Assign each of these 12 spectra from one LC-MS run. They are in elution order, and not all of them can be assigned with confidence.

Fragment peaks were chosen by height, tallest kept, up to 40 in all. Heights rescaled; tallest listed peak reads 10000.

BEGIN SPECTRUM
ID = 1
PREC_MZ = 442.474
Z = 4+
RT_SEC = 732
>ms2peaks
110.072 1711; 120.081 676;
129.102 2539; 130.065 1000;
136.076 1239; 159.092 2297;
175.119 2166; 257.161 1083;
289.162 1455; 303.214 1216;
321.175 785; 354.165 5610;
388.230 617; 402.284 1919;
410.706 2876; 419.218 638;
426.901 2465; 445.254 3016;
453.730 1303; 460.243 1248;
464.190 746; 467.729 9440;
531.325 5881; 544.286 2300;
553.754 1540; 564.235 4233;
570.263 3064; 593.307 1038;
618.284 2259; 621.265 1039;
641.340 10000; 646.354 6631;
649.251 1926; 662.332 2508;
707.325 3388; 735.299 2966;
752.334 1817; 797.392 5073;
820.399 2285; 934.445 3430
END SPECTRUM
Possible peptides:
1) HGGRPSDLNWDEVKR at M+1 (prob. 99%)
Calculated mass: 1764.8656 Da
Order not fixed by the main ion series: H1-D7
Peak annotations: 175.119: y(1), 303.214: y(2), 402.284: y(3), 531.325: y(4), 646.354: y(5), 707.325: b(7), 354.165: b(7)++, 820.399: b(8), 410.706: b(8)++, 934.445: b(9), 467.729: b(9)++, 618.284: b(11)++, 257.161: y(4)-H2O++, 110.072: imm H, 159.092: imm W

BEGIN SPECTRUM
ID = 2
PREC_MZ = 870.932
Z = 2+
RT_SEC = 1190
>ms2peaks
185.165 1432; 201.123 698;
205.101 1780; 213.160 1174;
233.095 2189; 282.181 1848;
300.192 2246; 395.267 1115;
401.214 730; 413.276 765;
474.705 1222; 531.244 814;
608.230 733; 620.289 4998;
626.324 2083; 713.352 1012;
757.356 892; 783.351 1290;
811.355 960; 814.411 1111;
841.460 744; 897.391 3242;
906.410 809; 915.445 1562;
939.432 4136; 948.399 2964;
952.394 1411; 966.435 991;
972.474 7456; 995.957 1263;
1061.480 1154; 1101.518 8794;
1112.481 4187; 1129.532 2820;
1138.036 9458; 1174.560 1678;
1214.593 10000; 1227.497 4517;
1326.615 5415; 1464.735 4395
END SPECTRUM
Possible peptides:
1) IVSLVDSQNYKSEEQ at M+2 (prob. 99%)
Calculated mass: 1737.8421 Da
Order not fixed by the main ion series: I1-V2, S7-Q8, K11-Q15
Peak annotations: 620.289: y(5), 783.351: y(6), 897.391: y(7), 1112.481: y(9), 1227.497: y(10), 213.160: b(2), 300.192: b(3), 413.276: b(4), 282.181: b(3)-H2O, 395.267: b(4)-H2O, 185.165: a(2)

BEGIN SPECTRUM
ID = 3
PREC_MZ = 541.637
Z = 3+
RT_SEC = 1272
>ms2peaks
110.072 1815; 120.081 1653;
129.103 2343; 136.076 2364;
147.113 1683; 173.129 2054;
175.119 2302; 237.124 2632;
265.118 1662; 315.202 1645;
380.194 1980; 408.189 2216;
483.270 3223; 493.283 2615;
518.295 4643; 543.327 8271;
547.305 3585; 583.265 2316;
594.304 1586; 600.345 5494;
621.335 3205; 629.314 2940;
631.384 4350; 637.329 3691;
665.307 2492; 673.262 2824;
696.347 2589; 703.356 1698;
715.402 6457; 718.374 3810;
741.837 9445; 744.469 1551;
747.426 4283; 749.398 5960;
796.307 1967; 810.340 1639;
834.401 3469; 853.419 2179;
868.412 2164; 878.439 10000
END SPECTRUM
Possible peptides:
1) IHELQQELLAAQTK at M+1 (prob. 99%)
Calculated mass: 1620.8835 Da
Order not fixed by the main ion series: I1-E3, A10-T13
Peak annotations: 147.113: y(1), 518.295: y(5), 631.384: y(6), 744.469: y(7), 380.194: b(3), 493.283: b(4), 621.335: b(5), 749.398: b(6), 878.439: b(7), 129.103: y(1)-H2O, 110.072: imm H

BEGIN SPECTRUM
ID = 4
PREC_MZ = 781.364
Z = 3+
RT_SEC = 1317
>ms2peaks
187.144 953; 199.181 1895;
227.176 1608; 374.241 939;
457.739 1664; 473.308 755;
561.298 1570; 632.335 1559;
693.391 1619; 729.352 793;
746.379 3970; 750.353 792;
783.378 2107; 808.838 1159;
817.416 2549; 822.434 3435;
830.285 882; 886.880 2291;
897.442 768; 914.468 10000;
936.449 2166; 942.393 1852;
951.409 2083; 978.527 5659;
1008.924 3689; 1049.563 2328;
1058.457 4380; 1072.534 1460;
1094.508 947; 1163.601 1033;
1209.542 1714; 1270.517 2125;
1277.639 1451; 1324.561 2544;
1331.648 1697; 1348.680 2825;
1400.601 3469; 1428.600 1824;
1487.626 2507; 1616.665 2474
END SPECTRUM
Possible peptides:
1) ILVDEGVEYDDGTPANASQQAK with a sodium ion in place of a proton (+21.982 Da) (unlocalised) (prob. 90%)
Peak annotations: 561.298: y(5), 632.335: y(6), 746.379: y(7), 817.416: y(8), 914.468: y(9), 457.739: y(9)++, 1072.534: y(11), 1209.542: y(12), 1324.561: y(13), 1487.626: y(14), 1616.665: y(15), 808.838: y(15)++, 886.880: y(17)++, 951.409: y(18)++, 1008.924: y(19)++, 1058.457: y(20)++, 227.176: b(2), 1428.600: b(13), 729.352: y(7)-NH3, 897.442: y(9)-NH3, 942.393: y(18)-H2O++, 199.181: a(2)

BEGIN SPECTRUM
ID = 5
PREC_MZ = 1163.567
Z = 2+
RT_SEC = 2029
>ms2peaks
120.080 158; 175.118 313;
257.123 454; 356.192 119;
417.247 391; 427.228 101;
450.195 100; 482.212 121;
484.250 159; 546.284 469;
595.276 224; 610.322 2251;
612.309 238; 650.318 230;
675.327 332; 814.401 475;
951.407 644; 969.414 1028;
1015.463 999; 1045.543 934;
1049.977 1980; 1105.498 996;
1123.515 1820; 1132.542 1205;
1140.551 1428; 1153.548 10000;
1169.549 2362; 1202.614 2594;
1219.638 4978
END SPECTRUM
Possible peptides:
1) AGQINQSQYDQFLREEIER at M+2 (prob. 90%)
Calculated mass: 2323.1193 Da
Order not fixed by the main ion series: A1-Q3, I4-N5, S7-D10, Q11-R14, I17-E18
Peak annotations: 175.118: y(1), 417.247: y(3), 546.284: y(4), 675.327: y(5), 1219.638: y(9), 610.322: y(9)++, 257.123: b(3), 484.250: b(5), 612.309: b(6), 1105.498: b(10), 814.401: y(6)-NH3, 1202.614: y(9)-NH3, 595.276: b(6)-NH3, 1153.548: p-H2O++, 356.192: int QIN, 120.080: imm F

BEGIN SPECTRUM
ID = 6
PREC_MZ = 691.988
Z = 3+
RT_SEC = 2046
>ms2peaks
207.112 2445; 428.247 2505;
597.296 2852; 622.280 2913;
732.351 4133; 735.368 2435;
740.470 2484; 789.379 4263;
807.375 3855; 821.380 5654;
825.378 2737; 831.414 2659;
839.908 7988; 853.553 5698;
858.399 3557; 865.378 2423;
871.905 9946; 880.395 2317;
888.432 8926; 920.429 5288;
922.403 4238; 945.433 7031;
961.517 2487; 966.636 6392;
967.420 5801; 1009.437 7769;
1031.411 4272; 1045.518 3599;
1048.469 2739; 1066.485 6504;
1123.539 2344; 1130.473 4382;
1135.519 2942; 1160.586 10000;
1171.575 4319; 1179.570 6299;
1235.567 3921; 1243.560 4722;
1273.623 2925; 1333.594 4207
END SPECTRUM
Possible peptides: no peptide assigned

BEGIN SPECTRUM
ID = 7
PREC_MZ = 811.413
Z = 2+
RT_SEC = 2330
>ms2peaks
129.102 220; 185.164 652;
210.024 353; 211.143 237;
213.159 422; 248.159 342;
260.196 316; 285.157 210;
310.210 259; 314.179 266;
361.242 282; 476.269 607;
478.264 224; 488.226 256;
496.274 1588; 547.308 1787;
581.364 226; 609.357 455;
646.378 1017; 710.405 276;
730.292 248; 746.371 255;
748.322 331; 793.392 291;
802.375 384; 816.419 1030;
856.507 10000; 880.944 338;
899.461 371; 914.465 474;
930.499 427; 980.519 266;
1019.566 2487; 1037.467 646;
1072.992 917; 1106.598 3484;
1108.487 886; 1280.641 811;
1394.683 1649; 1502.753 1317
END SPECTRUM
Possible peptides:
1) GGLGGC[+71.0371]SYPLVADITK (prob. 90%)
Calculated mass: 1620.8181 Da
Order not fixed by the main ion series: G1-L3, P9-L10, T15-K16
Peak annotations: 248.159: y(2), 361.242: y(3), 476.269: y(4), 547.308: y(5), 646.378: y(6), 856.507: y(8), 1019.566: y(9), 1106.598: y(10), 1280.641: y(11), 1394.683: y(13), 285.157: b(4), 129.102: y(1)-H2O, 185.164: int LV-CO, 211.143: int PL, 213.159: int LV, 310.210: int PLV, 496.274: int PLVAD, 609.357: int PLVADI

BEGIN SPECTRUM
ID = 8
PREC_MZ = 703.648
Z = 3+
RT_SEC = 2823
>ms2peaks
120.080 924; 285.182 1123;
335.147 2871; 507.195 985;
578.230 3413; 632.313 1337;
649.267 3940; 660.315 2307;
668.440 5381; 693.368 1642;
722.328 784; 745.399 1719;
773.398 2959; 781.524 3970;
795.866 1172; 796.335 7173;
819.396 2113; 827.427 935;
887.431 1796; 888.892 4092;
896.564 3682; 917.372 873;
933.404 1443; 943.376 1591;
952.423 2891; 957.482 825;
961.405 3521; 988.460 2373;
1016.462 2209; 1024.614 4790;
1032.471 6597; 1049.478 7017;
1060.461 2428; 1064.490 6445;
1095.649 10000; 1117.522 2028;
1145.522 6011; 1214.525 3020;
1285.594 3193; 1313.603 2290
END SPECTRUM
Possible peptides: none found

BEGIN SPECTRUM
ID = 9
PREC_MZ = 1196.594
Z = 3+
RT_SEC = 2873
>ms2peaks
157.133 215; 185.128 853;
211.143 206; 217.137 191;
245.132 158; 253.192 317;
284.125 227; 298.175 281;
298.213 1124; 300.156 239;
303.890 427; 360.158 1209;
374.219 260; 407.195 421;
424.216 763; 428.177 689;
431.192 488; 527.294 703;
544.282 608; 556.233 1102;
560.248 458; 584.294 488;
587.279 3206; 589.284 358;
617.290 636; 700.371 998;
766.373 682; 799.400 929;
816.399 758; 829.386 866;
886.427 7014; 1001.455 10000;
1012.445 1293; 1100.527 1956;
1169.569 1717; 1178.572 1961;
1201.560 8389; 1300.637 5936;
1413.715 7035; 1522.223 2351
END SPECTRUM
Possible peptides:
1) LAIMDPASGDQPLYNEDKTIIVTVN[+0.9840]GEIYNYK at M+2 (prob. 90%)
Calculated mass: 3584.7596 Da
Order not fixed by the main ion series: L1-A2, M4-D5, P6-S8, G9-I20, G26-E27, N30-K32
Peak annotations: 424.216: y(3), 587.279: y(4), 700.371: y(5), 886.427: y(7), 1001.455: y(8), 1100.527: y(9), 1201.560: y(10), 1300.637: y(11), 1413.715: y(12), 185.128: b(2), 298.213: b(3), 544.282: b(5), 799.400: b(8), 407.195: y(3)-NH3, 1178.572: b(12)-H2O, 157.133: a(2), 211.143: int PL, 217.137: int IM-CO, 245.132: int IM, 284.125: int DPA, 300.156: int GEI, 360.158: int IMD, 428.177: int PASGD, 431.192: int AIMD, 556.233: int PASGDQ, 617.290: int PLYNE

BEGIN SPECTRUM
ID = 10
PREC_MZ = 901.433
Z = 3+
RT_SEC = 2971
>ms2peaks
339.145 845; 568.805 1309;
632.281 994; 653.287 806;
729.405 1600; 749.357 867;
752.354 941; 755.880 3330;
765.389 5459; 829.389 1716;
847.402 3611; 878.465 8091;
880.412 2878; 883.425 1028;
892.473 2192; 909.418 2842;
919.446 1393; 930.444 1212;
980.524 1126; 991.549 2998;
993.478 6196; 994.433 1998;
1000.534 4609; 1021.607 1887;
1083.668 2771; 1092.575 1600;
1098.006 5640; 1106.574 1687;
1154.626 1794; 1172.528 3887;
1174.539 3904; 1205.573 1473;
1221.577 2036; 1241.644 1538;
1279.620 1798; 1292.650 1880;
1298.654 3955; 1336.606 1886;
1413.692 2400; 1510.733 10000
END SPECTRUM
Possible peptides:
1) FSQSFHLM[+15.9949]PTPN[+0.9840]GSYIITNDIFR (prob. 90%)
Calculated mass: 2701.2846 Da
Order not fixed by the main ion series: F1-L7, P9-T10, T18-R23
Peak annotations: 765.389: y(6), 878.465: y(7), 991.549: y(8), 1154.626: y(9), 1241.644: y(10), 1298.654: y(11), 1413.692: y(12), 1510.733: y(13), 755.880: y(13)++, 847.402: b(7), 994.433: b(8), 568.805: y(9)-H2O++, 919.446: y(16)-H2O++, 829.389: b(7)-H2O, 930.444: b(8)-CH4SO, 1174.539: b(10)-H2O

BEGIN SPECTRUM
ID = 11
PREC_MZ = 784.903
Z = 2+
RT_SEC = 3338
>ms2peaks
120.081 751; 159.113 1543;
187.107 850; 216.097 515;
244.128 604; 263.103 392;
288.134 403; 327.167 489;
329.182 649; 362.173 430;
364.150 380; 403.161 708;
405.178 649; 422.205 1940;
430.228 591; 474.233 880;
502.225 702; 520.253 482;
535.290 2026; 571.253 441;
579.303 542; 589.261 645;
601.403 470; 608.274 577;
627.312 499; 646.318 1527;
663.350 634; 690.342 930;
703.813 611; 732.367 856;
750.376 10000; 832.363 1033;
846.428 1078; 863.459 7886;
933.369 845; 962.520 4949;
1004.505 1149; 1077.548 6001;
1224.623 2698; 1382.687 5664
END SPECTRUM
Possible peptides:
1) SVGTFDVLSQIW[+31.9898]GK (prob. 90%)
Calculated mass: 1567.7882 Da
Order not fixed by the main ion series: S1-V2, W12-K14
Peak annotations: 422.205: y(3), 535.290: y(4), 663.350: y(5), 750.376: y(6), 863.459: y(7), 962.520: y(8), 1077.548: y(9), 1224.623: y(10), 1382.687: y(12), 187.107: b(2), 244.128: b(3), 405.178: y(3)-NH3, 646.318: y(5)-NH3, 732.367: y(6)-H2O, 846.428: y(7)-NH3, 327.167: b(4)-H2O, 474.233: b(5)-H2O, 589.261: b(6)-H2O, 159.113: a(2), 216.097: int SQ, 263.103: int FD, 329.182: int LSQ, 364.150: int TFD, 120.081: imm F

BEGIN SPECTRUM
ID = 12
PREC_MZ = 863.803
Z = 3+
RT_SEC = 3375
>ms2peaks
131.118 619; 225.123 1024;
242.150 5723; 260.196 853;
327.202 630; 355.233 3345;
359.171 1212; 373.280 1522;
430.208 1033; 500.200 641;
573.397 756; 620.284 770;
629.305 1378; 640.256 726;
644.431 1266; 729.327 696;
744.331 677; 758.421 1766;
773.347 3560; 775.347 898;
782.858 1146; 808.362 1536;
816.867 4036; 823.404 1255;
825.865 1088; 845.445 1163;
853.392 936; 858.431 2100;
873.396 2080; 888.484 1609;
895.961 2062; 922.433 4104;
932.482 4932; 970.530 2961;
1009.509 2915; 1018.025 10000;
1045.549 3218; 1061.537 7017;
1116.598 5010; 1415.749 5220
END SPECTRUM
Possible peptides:
1) LQLLSPFNAW[+3.9949]NGKDIEDATVLIK (prob. 80%)
2) something unlisted (prob. 20%)
Peak annotations: 260.196: y(2), 373.280: y(3), 573.397: y(5), 644.431: y(6), 1116.598: y(10), 1415.749: y(13), 895.961: y(16)++, 1018.025: y(18)++, 1061.537: y(19)++, 242.150: b(2), 355.233: b(3), 1009.509: y(18)-NH3++, 225.123: b(2)-NH3, 359.171: int PFN, 430.208: int PFNA, 620.284: int PFNAW[+3.9949]

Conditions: Source organism: Polytomella sp. SAG 198.80. The sample: strain: SAG 198.80; material: cells; medium: HAP medium with acetate (1 gC/L); time: exponential growth phase. Peptides were generated by digestion with trypsin. Measurements were performed with Q Exactive HF as the instrument.